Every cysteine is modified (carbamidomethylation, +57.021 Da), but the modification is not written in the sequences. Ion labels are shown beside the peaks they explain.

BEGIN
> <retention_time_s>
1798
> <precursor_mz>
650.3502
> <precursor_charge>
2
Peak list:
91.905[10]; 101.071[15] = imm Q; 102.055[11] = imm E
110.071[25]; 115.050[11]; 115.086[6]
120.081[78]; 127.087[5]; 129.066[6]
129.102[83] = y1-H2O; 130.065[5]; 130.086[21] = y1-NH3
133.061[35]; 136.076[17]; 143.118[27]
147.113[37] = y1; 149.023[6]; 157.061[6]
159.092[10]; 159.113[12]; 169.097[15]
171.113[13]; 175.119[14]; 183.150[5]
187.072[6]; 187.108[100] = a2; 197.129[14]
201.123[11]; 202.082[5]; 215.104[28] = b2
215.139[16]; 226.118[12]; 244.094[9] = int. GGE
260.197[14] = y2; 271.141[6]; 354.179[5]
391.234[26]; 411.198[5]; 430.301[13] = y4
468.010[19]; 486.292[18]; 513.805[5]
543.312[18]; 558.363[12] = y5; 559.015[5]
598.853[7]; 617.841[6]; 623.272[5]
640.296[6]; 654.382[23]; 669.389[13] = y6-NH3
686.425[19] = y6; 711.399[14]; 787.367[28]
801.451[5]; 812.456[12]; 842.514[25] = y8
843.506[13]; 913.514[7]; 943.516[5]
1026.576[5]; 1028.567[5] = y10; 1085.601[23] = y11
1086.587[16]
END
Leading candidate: DVGGEGVQQGLLK
Estimated confidence: confident
Close rivals: n/a
Calculated mass: 1298.6830 Da; Source protein: ATP-dependent clpX-like chaperone, mitochondrial (CLPX, O76031); Taxon: Homo sapiens; Measured neutral mass: 1298.686 Da

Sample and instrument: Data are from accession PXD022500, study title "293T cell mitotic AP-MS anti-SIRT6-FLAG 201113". Taxon: Homo sapiens. Protein digestion was performed with trypsin. Which instrument and fragmentation? Q Exactive HF and HCD.